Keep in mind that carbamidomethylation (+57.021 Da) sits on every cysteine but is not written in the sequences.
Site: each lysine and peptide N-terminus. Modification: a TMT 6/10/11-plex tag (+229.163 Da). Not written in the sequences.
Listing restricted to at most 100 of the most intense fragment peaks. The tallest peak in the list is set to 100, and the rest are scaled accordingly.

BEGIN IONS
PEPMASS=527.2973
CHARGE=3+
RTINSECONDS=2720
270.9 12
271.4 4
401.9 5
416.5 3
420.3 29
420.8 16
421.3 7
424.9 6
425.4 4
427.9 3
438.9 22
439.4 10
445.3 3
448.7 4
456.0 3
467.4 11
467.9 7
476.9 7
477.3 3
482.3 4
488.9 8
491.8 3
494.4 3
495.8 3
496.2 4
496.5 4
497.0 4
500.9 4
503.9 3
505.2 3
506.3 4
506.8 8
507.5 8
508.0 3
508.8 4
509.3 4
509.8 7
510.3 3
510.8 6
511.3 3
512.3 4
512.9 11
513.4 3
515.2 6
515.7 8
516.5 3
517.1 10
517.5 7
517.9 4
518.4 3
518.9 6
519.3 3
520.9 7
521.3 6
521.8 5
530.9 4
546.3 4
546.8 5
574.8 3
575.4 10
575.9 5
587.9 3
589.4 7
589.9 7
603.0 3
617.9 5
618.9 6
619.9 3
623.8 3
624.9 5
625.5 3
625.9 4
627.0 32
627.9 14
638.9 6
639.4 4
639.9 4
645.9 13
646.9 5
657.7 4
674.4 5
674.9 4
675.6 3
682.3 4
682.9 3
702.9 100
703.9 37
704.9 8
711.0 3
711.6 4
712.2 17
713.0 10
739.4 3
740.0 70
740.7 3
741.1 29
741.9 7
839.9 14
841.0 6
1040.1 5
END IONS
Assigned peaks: 702.9 (y7), 740.0 (b5), 703.9 (y7 M+1), 627.0 (b4), 420.3 (y8^2), 438.9 (b6^2), 712.2 (a5), 839.9 (y8), 627.9 (b4 M+1), 645.9 (y6), 512.9 (b3 or y5-18), 467.4 (b7^2), 841.0 (y8 M+1), 401.9 (y4), 646.9 (y6 M+1), 530.9 (y5), 456.0 (b2)
Best hit: LIGNIHGN[+0.9840]EVAGR [moderate]

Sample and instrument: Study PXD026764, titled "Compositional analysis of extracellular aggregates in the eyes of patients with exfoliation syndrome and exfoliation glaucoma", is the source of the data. Species of origin: Homo sapiens. Sample details: material: lens capsule; fraction: 23% acetonitrile elution step. Protein digestion was performed with trypsin. Peptides were fragmented with CID and the spectra were recorded on Orbitrap Fusion. MS2 resolution: low (0.5 m/z tolerance).